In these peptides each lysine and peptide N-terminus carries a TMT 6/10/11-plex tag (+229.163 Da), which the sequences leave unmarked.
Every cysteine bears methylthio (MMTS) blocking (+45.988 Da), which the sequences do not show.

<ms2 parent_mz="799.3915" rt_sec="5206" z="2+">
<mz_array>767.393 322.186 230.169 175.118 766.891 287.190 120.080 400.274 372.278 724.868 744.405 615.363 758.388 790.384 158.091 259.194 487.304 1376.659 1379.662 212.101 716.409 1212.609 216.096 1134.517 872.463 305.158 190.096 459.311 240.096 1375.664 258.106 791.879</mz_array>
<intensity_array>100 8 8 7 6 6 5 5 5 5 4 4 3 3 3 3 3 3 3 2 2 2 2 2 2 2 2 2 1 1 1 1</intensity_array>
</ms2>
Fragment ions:
m/z 120.080: Imm-F
m/z 158.091: y1-NH3
m/z 175.118: y1
m/z 230.169: tag ion
m/z 259.194: a1
m/z 287.190: b1
m/z 305.158: y2-NH3
m/z 322.186: y2
m/z 372.278: a2
m/z 400.274: b2
m/z 459.311: a3
m/z 487.304: b3
m/z 615.363: b4
m/z 716.409: a5
m/z 744.405: b5
m/z 767.393: prec-CH4SO^2
m/z 790.384: prec-H2O^2
m/z 872.463: b6
m/z 1134.517: y9-CH4SO
Candidates:
- GISQEQM[+15.9949]QEFR (prob. 99%)
Modifications: oxidation on M7
Monoisotopic mass: 1596.7769 Da
Matched intensity: 84%
Backbone bonds with an ion: 8 of 10
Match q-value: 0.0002

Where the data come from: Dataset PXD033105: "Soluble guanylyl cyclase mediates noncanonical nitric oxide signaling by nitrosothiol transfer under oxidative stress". The study covers Mus musculus and Rattus norvegicus. The protease used was trypsin. Which instrument? Q Exactive HF.